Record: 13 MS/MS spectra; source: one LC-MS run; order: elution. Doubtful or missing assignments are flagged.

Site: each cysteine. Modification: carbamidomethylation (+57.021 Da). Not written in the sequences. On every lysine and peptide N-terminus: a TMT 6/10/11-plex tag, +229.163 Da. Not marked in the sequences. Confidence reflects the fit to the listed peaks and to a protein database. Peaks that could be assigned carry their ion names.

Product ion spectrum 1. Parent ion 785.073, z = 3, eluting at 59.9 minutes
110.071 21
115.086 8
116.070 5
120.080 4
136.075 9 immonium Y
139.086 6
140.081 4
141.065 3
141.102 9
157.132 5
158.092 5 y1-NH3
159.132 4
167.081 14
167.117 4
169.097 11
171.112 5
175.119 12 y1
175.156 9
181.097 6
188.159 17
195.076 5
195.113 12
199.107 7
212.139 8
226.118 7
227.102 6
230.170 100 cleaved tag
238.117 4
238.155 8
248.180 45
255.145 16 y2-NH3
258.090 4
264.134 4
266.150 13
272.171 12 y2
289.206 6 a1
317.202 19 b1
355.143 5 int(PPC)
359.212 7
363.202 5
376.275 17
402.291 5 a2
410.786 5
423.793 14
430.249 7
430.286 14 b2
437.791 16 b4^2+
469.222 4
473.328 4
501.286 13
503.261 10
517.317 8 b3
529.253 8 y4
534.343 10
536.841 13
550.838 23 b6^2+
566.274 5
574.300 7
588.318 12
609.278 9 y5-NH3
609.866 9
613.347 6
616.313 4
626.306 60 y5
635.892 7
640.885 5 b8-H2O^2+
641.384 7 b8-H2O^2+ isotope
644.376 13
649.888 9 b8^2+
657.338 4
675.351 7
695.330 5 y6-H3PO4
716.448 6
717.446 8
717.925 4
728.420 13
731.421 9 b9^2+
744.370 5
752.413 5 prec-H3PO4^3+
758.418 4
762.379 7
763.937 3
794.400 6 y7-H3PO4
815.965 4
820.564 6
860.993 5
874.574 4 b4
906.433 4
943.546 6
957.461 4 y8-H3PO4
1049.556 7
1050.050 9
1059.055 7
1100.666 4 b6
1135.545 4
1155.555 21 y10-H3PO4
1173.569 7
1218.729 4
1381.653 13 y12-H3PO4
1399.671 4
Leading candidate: SLSKPEPTYVS(ph)PPCPR (0.99)
Calculated mass: 2352.1955 Da | Bond coverage: 11 of 15

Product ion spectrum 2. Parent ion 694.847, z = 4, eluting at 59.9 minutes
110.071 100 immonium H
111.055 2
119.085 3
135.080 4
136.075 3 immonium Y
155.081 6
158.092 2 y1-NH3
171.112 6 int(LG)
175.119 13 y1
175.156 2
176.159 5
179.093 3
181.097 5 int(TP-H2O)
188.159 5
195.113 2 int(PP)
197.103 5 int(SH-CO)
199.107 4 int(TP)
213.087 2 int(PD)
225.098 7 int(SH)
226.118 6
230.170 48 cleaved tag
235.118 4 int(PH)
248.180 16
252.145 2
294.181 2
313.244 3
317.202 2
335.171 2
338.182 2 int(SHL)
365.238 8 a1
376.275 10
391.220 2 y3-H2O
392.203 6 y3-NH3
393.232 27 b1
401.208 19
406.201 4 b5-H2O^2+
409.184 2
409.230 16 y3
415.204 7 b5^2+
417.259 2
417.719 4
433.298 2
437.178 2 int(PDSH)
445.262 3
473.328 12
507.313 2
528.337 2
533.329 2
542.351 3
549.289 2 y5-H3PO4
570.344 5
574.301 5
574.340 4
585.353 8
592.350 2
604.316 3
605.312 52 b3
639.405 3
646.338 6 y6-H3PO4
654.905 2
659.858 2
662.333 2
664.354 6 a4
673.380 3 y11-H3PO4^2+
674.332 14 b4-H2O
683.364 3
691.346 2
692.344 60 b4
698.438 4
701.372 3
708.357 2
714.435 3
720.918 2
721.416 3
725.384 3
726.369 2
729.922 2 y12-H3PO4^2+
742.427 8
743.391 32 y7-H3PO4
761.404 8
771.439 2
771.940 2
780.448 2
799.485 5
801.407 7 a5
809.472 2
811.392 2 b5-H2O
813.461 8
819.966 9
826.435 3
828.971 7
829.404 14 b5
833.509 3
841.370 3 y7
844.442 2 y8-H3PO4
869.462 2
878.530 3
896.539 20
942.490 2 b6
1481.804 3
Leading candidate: YPDSHLPT(ph)LGSKTPPAS(ph)PHR (0.85); else YPDSHLPT(ph)LGSKT(ph)PPASPHR (0.10)
Calculated mass: 2775.3552 Da | Bond coverage: 8 of 19

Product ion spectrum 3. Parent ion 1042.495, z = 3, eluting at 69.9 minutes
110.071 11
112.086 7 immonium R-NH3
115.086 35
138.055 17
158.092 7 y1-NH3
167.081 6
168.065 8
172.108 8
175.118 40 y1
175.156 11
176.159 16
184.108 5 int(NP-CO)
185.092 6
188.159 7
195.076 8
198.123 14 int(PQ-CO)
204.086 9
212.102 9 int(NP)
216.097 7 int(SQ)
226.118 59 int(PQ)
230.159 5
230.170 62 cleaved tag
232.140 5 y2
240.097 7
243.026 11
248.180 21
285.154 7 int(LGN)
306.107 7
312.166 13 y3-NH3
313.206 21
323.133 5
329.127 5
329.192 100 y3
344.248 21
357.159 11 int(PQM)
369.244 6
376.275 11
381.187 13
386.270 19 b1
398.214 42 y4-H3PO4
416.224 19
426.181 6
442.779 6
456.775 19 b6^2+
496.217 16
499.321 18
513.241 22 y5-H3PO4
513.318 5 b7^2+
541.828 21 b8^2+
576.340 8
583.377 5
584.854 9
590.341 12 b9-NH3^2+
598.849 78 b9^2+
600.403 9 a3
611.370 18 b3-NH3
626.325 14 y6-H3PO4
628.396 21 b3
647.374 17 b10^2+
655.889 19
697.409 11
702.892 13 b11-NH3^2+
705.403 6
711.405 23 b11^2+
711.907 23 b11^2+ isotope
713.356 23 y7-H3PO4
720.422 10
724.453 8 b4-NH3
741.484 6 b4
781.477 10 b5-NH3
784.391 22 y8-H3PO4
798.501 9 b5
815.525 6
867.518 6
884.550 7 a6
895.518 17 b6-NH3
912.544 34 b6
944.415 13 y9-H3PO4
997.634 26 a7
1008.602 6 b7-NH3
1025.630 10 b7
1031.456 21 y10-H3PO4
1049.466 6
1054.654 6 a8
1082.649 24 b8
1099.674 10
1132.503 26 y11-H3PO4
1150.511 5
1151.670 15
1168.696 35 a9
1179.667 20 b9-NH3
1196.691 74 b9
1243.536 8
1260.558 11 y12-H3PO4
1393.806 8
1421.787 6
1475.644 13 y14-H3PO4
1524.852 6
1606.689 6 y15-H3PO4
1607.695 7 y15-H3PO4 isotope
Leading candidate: RLELGNLGNPQMSQQTSCASLDS(ph)PGR (0.99)
Calculated mass: 3124.4634 Da | Bond coverage: 13 of 25

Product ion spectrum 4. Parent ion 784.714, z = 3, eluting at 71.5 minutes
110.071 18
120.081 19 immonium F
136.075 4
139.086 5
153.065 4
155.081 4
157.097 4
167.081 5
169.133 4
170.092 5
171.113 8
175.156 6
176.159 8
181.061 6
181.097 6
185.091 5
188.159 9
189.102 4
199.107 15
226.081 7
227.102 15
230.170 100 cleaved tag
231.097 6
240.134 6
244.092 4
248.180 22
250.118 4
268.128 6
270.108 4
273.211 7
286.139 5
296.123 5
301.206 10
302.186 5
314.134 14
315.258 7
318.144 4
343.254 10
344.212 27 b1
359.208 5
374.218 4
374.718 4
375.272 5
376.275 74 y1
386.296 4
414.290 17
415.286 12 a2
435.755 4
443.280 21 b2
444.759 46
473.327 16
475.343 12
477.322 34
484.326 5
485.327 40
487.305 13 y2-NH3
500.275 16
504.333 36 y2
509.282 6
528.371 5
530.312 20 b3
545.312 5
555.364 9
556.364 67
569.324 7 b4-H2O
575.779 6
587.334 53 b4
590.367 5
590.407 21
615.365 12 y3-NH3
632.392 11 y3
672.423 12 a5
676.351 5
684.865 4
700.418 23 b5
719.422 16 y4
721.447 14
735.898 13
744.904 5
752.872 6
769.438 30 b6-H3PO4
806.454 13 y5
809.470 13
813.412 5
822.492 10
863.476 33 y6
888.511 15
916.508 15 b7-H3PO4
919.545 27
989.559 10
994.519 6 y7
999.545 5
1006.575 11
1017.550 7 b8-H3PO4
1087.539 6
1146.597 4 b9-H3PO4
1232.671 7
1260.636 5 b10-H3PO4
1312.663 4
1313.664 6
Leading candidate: NVSGIS(ph)FTENMGSSQQK (0.95)
Calculated mass: 2351.1234 Da | Bond coverage: 12 of 16

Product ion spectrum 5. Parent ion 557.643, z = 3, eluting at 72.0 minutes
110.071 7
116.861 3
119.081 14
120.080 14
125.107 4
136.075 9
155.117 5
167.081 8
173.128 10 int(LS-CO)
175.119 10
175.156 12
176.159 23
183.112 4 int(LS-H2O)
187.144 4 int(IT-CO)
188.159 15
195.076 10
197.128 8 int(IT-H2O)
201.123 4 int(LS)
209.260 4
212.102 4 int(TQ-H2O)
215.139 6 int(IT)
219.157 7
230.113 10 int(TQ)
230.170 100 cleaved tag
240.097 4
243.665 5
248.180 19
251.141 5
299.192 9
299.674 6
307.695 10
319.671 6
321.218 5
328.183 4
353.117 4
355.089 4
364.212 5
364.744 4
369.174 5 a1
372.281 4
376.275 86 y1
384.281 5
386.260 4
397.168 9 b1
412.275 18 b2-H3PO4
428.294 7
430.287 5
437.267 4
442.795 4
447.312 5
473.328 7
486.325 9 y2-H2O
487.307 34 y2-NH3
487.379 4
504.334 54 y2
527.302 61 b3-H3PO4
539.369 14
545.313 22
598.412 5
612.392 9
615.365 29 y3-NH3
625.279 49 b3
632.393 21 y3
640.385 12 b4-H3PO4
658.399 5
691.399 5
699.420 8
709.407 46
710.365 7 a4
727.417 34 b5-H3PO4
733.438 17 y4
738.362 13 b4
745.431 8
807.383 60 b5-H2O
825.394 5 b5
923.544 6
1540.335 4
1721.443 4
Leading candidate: S(ph)LDLSITQQK (0.99)
Calculated mass: 1669.9057 Da | Bond coverage: 8 of 9

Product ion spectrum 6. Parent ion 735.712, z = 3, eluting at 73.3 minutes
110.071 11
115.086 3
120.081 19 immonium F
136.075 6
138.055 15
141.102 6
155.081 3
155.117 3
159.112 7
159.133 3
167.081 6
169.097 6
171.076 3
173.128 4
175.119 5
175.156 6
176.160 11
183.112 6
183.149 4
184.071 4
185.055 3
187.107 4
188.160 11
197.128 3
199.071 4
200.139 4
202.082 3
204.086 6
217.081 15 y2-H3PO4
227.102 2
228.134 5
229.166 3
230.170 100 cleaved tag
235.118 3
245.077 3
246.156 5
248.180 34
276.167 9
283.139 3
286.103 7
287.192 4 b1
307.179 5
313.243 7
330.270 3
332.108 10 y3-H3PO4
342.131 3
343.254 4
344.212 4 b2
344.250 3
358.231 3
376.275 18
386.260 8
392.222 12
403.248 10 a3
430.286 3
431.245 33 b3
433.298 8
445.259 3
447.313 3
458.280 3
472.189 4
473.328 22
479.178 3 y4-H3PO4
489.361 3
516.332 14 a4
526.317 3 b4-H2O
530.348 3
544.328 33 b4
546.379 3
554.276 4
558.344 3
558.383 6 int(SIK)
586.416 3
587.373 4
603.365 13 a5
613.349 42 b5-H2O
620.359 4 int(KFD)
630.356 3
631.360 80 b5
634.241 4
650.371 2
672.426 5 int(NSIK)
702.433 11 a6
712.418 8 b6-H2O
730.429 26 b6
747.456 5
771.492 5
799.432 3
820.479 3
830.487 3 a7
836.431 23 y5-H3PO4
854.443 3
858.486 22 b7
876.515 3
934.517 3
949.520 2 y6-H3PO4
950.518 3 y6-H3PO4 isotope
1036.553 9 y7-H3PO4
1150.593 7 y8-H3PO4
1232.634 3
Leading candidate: GGSISVQVNSIKFDS(ph)E (0.98)
Calculated mass: 2204.1132 Da | Bond coverage: 7 of 15

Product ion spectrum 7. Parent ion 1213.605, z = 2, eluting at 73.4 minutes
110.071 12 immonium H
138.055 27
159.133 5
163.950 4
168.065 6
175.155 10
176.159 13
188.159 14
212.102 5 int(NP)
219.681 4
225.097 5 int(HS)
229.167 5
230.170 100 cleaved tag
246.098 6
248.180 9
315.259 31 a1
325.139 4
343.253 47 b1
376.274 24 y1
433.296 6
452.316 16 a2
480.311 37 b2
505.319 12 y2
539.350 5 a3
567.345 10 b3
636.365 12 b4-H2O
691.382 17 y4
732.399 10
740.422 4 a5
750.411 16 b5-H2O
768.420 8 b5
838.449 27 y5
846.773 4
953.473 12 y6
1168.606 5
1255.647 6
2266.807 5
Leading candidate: LHSSNPNLS(ph)TLDFGEEK (0.60); else LHSSNPNLST(ph)LDFGEEK (0.35)

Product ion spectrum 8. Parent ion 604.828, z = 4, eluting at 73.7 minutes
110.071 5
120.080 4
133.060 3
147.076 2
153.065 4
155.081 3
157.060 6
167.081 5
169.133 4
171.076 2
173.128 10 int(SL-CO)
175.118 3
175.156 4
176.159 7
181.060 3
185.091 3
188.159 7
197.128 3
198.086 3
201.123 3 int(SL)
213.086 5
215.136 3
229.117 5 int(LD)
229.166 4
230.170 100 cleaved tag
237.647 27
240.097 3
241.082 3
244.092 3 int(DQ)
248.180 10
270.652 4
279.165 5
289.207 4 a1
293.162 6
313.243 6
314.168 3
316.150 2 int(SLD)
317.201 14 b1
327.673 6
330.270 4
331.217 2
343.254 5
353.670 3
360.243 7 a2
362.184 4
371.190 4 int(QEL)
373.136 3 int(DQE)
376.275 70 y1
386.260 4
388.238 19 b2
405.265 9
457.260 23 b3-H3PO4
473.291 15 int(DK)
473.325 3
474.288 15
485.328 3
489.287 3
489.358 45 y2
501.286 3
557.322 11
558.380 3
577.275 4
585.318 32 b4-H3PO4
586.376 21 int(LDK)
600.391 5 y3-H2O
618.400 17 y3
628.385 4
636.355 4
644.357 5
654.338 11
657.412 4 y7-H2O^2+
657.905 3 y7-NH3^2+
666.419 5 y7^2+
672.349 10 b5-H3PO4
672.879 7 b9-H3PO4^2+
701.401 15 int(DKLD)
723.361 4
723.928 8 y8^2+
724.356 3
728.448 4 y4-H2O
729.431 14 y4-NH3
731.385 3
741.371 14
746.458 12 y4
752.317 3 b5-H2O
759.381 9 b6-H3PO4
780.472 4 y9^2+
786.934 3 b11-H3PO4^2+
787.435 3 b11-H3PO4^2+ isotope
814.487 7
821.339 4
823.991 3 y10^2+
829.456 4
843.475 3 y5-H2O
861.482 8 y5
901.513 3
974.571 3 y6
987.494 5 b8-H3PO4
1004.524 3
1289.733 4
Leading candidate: SAS(ph)QSSLDKLDQELK (0.98)
Calculated mass: 2415.2867 Da | Bond coverage: 12 of 14

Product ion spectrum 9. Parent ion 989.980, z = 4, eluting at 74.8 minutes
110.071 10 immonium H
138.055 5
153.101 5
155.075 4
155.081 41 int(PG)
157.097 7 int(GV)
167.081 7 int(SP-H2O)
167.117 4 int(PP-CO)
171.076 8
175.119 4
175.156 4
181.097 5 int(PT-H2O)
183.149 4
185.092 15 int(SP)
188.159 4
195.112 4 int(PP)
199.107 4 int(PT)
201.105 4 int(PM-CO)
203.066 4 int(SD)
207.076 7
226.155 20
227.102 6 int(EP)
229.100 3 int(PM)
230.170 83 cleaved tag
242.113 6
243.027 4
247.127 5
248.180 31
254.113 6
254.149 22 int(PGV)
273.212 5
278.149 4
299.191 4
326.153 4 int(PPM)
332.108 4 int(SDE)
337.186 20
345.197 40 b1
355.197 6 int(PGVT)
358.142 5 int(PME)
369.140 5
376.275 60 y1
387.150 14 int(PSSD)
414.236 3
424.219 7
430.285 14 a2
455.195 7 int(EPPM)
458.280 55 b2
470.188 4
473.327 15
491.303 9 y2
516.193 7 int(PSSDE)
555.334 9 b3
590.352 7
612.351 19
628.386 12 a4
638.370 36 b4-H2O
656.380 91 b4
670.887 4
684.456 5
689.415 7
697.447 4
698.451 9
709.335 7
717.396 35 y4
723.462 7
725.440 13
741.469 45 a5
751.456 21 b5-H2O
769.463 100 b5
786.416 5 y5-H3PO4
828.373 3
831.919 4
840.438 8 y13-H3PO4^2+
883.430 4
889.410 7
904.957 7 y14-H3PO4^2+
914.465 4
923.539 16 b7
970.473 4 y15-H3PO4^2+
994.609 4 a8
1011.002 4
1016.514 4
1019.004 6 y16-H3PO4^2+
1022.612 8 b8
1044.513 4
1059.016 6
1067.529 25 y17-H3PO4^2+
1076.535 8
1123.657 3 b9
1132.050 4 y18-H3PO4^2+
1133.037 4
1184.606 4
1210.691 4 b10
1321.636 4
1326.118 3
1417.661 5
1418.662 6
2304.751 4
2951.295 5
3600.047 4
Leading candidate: DLPTIPGVTSPSSDEPPMEASQSHLRNS(ph)PEDK (0.85); else DLPTIPGVTSPSSDEPPMEASQS(ph)HLRNSPEDK (0.10); else DLPTIPGVTSPSSDEPPMEAS(ph)QSHLRNSPEDK (0.05)
Calculated mass: 3955.8916 Da | Bond coverage: 12 of 31

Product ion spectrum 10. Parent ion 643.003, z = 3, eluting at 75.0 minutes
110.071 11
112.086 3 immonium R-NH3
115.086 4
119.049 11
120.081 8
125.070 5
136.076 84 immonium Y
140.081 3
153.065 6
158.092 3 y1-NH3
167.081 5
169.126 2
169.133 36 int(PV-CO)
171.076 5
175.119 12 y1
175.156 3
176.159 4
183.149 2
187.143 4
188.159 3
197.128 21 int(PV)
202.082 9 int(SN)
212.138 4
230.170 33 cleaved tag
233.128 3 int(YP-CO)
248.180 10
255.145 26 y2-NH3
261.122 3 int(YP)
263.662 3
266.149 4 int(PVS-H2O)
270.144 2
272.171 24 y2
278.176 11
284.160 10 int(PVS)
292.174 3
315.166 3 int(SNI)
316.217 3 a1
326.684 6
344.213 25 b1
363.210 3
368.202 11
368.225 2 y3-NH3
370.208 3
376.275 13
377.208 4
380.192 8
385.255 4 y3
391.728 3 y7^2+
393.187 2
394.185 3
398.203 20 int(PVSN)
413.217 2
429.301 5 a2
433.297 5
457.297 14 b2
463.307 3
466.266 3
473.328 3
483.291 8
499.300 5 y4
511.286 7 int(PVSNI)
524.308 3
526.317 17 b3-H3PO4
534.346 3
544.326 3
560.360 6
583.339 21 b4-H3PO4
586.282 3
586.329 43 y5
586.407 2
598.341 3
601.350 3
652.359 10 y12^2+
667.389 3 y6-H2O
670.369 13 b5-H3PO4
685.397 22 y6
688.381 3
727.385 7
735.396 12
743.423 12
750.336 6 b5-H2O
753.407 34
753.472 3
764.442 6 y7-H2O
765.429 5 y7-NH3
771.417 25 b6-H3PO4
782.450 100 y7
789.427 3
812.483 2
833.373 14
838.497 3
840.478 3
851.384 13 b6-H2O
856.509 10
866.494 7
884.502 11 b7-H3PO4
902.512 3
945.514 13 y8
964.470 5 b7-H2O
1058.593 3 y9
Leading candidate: NLS(ph)GSTLYPVSNIPR (0.75); else NLSGS(ph)TLYPVSNIPR (0.15); else NLSGST(ph)LYPVSNIPR (0.10)

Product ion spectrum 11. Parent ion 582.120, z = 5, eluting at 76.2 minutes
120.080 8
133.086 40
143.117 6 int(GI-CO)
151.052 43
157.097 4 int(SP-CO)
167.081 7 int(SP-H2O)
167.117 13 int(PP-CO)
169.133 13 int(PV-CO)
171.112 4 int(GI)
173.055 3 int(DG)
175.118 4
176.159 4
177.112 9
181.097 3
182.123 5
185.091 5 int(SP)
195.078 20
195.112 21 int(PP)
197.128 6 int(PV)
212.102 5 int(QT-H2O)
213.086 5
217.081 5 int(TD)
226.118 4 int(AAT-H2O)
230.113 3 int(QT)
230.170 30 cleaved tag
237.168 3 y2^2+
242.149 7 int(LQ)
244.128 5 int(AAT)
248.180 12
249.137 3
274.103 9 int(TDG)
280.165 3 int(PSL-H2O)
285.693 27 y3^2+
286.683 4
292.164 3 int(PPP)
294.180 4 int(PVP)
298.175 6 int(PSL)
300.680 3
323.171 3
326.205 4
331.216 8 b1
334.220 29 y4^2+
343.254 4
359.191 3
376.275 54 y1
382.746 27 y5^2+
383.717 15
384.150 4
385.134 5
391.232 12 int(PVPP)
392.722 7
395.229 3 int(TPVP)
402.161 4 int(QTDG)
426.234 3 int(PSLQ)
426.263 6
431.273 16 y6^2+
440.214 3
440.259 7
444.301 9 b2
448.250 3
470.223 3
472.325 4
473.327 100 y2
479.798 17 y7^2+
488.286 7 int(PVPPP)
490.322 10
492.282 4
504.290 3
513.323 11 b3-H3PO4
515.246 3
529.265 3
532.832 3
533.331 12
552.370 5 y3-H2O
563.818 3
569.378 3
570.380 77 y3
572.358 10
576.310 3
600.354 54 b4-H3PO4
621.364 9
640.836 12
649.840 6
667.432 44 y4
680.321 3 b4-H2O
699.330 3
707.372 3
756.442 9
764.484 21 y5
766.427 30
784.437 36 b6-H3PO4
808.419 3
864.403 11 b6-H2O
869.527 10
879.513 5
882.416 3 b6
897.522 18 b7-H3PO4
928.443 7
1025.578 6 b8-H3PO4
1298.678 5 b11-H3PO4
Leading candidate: TLS(ph)SPSLQTDGIAATPVPPPPPPK (0.50); else TLSS(ph)PSLQTDGIAATPVPPPPPPK (0.50)

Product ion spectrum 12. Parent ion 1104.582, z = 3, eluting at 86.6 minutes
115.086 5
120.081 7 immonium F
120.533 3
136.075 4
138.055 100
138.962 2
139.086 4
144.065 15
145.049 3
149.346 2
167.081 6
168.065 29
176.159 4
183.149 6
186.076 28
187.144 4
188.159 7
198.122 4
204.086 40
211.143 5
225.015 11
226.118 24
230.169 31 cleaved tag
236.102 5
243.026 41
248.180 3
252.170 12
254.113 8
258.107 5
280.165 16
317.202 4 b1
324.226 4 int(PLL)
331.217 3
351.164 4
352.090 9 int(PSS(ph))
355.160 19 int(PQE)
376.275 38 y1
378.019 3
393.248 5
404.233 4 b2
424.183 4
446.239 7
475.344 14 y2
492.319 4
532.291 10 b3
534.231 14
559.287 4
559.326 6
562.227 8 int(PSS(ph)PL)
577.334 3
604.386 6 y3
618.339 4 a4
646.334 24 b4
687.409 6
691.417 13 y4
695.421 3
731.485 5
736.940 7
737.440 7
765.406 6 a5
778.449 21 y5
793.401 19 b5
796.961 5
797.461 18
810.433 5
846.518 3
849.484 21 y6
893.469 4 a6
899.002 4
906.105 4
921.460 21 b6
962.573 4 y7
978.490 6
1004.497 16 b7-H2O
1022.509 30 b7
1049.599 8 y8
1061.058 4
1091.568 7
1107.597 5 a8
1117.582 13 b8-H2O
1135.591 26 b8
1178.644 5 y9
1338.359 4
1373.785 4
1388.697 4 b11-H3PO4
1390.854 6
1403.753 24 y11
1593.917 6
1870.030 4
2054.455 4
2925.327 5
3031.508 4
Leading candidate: SSQNFQTLPSS(ph)PLLVPQESLASSEVK (0.75); else SSQNFQTLPS(ph)SPLLVPQESLASSEVK (0.20)

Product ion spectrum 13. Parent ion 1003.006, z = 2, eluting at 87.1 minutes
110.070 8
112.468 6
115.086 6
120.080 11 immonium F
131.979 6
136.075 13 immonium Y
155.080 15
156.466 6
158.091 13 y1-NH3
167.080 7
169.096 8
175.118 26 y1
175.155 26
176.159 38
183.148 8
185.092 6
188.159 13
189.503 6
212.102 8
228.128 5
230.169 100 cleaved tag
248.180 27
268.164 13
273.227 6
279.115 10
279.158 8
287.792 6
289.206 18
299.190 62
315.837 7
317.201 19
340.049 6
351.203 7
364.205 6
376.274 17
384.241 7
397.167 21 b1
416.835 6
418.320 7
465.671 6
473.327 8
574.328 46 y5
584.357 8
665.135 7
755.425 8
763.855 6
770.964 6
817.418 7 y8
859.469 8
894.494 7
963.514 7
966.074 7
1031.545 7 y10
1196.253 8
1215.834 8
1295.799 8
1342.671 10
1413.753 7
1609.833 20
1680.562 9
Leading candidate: S(ph)PGLYFLTAGDQGTLR (0.35); else SPGLY(ph)FLTAGDQGTLR (0.30); else SPGLYFLT(ph)AGDQGTLR (0.25)

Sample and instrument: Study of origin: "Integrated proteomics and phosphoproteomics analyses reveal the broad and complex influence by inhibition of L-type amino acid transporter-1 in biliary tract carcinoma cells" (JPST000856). Origin (species): Homo sapiens. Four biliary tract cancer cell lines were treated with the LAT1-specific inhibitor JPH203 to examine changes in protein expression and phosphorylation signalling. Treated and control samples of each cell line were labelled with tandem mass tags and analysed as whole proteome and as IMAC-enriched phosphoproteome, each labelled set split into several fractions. Experimental condition: strain: KKU-213; material: biliary tract cancer cells; extract: IMAC phosphopeptide enrichment. Digested with trypsin. Instrument = Q Exactive.